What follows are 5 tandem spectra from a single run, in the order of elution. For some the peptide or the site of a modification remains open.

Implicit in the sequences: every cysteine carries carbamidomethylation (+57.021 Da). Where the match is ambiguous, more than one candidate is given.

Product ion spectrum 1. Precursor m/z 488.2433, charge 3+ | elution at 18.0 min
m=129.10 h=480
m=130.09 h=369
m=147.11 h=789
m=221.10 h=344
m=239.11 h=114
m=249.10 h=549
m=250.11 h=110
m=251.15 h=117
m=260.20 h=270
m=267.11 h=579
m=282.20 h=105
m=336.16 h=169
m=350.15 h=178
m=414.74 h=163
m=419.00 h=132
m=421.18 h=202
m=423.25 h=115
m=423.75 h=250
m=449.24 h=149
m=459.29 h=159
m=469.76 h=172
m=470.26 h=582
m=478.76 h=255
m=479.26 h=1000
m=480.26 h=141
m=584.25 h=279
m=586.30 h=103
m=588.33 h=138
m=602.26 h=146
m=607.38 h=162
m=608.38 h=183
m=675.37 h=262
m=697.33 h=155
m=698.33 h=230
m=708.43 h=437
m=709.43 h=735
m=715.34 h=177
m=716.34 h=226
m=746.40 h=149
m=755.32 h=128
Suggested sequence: DTIKHIGYDDSAK
ID confidence: 60%
Alternatives: another sequence or form, 40%
Fragment matches:
* 147.11 = y(1)
* 755.32 = y(7)
* 129.10 = y(1)-H2O
* 130.09 = y(1)-NH3
Probably mixed in: EHTAYLIK, charge 2, m/z 487.77; its peaks: y(2) 260.20, b(2) 267.11, b(5) 602.26, y(5) 607.38, y(6) 708.43, b(6) 715.34

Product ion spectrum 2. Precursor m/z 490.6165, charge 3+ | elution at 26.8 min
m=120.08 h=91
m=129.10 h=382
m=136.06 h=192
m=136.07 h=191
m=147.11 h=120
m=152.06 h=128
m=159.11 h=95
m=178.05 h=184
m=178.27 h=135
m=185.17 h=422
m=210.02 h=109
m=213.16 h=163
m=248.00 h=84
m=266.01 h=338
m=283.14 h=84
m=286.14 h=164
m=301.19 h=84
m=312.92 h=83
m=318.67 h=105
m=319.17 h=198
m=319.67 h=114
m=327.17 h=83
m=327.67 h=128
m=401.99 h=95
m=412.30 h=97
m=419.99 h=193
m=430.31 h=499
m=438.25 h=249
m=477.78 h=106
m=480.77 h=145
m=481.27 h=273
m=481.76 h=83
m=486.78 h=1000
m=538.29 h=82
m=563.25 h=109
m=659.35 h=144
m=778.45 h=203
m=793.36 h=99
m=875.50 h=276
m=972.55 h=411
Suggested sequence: VLDGIPPPYDKKK
ID confidence: 90%
Matched intensity: 48%
Fragment matches:
* 147.11 = y(1)
* 778.45 = y(6)
* 875.50 = y(7)
* 438.25 = y(7)²⁺
* 972.55 = y(8)
* 486.78 = y(8)²⁺
* 213.16 = b(2)
* 129.10 = y(1)-H2O
* 477.78 = y(8)-H2O²⁺
* 185.17 = a(2)
* 286.14 = internal LDG
* 136.07 = Imm-Y

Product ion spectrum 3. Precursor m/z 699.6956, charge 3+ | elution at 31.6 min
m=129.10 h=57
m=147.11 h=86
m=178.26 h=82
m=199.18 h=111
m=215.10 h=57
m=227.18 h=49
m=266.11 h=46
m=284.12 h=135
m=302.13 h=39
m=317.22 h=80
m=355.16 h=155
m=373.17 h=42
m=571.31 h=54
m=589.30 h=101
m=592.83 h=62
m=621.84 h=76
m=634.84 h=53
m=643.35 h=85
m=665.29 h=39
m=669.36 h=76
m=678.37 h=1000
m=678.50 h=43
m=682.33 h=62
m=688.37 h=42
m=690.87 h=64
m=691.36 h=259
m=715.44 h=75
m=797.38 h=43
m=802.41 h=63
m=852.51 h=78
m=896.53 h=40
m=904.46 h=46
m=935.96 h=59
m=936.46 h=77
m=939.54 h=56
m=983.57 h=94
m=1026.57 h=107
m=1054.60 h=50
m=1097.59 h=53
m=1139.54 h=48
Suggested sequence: IIAAKDHASIQM[Oxidation]NVAEVDR
ID confidence: 90%
Matched intensity: 40%
Fragment matches:
* 589.30 = y(5)
* 688.37 = y(6)
* 802.41 = y(7)
* 935.96 = y(17)²⁺
* 227.18 = b(2)
* 904.46 = b(17)²⁺
* 199.18 = a(2)
* 678.37 = precursor-CH4SO³⁺
* 936.46 = y(17)²⁺ 13C

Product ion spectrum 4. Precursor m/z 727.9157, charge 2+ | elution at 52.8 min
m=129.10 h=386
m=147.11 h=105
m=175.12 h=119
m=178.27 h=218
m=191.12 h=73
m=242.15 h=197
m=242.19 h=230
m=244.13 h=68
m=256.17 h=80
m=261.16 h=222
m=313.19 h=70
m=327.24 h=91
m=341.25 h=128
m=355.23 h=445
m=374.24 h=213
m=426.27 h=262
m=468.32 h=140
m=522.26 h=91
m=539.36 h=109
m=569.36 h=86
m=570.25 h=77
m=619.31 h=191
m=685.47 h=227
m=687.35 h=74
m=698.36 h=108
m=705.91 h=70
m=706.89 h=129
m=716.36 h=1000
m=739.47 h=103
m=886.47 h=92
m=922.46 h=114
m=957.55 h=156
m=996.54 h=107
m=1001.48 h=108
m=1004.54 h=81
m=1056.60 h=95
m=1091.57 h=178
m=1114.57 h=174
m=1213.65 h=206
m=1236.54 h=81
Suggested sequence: LKVLDGIPPPYDK
ID confidence: 99%
Matched intensity: 45%
Fragment matches:
* 147.11 = y(1)
* 522.26 = y(4)
* 619.31 = y(5)
* 716.36 = y(6)
* 886.47 = y(8)
* 1114.57 = y(10)
* 1213.65 = y(11)
* 242.19 = b(2)
* 341.25 = b(3)
* 569.36 = b(5)
* 739.47 = b(7)
* 129.10 = y(1)-H2O
* 244.13 = y(2)-H2O
* 698.36 = y(6)-H2O
* 570.25 = internal PPPYD

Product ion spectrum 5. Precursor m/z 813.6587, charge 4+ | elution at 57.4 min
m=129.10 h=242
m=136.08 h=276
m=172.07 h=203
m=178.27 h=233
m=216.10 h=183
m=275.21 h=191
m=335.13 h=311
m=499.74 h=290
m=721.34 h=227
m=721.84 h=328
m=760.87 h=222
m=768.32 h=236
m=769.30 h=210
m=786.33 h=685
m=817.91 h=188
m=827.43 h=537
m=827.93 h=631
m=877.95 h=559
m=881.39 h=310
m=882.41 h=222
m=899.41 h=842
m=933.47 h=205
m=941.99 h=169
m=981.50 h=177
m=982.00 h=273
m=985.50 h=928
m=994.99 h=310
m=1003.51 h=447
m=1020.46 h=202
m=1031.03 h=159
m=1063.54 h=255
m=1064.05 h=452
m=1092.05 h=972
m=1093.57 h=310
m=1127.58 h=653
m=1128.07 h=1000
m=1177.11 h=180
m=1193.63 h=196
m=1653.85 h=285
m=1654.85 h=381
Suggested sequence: QVADEGDALVAGGVSQTPSYLSCKSEVEVKK
ID confidence: 90%
Matched intensity: 70%
Fragment matches:
* 275.21 = y(2)
* 1193.63 = y(10)
* 1653.85 = y(14)
* 827.43 = y(14)²⁺
* 877.95 = y(15)²⁺
* 941.99 = y(16)²⁺
* 985.50 = y(17)²⁺
* 1063.54 = y(19)²⁺
* 1092.05 = y(20)²⁺
* 1127.58 = y(21)²⁺
* 1177.11 = y(22)²⁺
* 786.33 = b(8)
* 899.41 = b(9)
* 129.10 = y(1)-H2O
* 933.47 = y(16)-NH3²⁺
* 768.32 = b(8)-H2O
* 769.30 = b(8)-NH3
* 216.10 = internal SQ
* 136.08 = Imm-Y
* 827.93 = y(14)²⁺ 13C
* 1064.05 = y(19)²⁺ 13C
* 1128.07 = y(21)²⁺ 13C
* 1654.85 = y(14) 13C

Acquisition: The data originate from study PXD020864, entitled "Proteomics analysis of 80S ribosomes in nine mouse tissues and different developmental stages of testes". Species of origin: Mus musculus. The sample: material: liver; time: adult; extract: 80S ribosome (monosome) proteins. Proteolysis: trypsin. Instrument: Orbitrap Fusion Lumos, HCD.